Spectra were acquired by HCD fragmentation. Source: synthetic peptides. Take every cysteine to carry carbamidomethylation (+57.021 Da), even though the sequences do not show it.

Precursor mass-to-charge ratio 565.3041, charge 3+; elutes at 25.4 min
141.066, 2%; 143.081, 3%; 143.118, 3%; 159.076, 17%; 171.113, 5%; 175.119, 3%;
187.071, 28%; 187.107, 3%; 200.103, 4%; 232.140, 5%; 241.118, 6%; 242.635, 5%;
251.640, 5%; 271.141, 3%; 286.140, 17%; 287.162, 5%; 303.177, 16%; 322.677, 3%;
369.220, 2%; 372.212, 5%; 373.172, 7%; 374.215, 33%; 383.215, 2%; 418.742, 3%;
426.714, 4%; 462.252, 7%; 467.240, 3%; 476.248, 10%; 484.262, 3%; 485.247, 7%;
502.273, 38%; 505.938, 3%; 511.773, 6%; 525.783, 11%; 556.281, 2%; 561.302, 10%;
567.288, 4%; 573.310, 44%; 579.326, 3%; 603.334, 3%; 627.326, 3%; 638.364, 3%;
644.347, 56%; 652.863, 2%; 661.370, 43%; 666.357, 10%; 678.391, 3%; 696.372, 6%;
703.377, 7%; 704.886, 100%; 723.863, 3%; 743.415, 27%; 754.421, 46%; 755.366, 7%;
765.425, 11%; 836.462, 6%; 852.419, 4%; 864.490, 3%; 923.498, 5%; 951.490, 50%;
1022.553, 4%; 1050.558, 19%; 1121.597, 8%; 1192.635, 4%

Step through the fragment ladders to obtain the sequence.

A neutral mass of 1692.890 Da follows from the precursor at m/z 565.3041 with charge 3+.

y series | from C-terminus | start H2O + H+ (19.018):
y1 175.119: +156.101 = R
y2 232.140: +57.021 = G
y3 303.177: +71.037 = A
y4 374.215: +71.038 = A
y5 502.273: +128.058 = Q
y6 573.310: +71.037 = A
y7 644.347: +71.037 = A
y8 743.415: +99.068 = V
The gap from the last y ion to the whole peptide (MH+) is 950.48, which corresponds to an unassigned stretch

Start at 1.007 (a proton) and follow the b series from the N-terminus:
b 187.071: +186.064 = a gap that could be W, or A + D, or E + G
b 286.140: +99.069 = V
b 373.172: +87.032 = S
b 755.366: +382.194 = an unassigned stretch
b 852.419: +97.053 = P
b 951.490: +99.071 = V
b 1050.558: +99.068 = V
b 1121.597: +71.039 = A
b 1192.635: +71.038 = A

These singly charged ions give only part of the sequence: <gap 186.064>VS<gap 382.194>PVVAAQAAGR.

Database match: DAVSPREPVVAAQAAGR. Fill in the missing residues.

The gap of 186.064 is DA, calculated 186.064.
The gap of 382.194 is PRE, calculated 382.196.
Total: 1692.891 Da calculated, 1692.890 Da from the precursor.

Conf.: very high
Peak annotations: 143.081 (int AA) | 143.118 (int AV-CO) | 159.076 (a2) | 171.113 (int AV) | 175.119 (y1) | 187.071 (b2) | 187.107 (int VS) | 200.103 (int AQ) | 232.140 (y2) | 251.640 (y5++) | 271.141 (int AAQ) | 286.140 (b3) | 287.162 (y6++) | 303.177 (y3) | 322.677 (y7++) | 372.212 (y8++) | 373.172 (b4) | 374.215 (y4) | 426.714 (b8++) | 467.240 (b9-H2O++) | 476.248 (b9++) | 485.247 (y5-NH3) | 502.273 (y5) | 525.783 (b10++) | 556.281 (y6-NH3) | 561.302 (b11++) | 573.310 (y6) | 579.326 (int PREPV) | 627.326 (y7-NH3) | 644.347 (y7) | 652.863 (y13-NH3++) | 661.370 (y13++) | 678.391 (int PREPVV) | 696.372 (b14++) | 704.886 (y14++) | 743.415 (y8) | 754.421 (y15++) | 755.366 (b7) | 852.419 (b8) | 923.498 (a9) | 951.490 (b9) | 1050.558 (b10) | 1121.597 (b11) | 1192.635 (b12)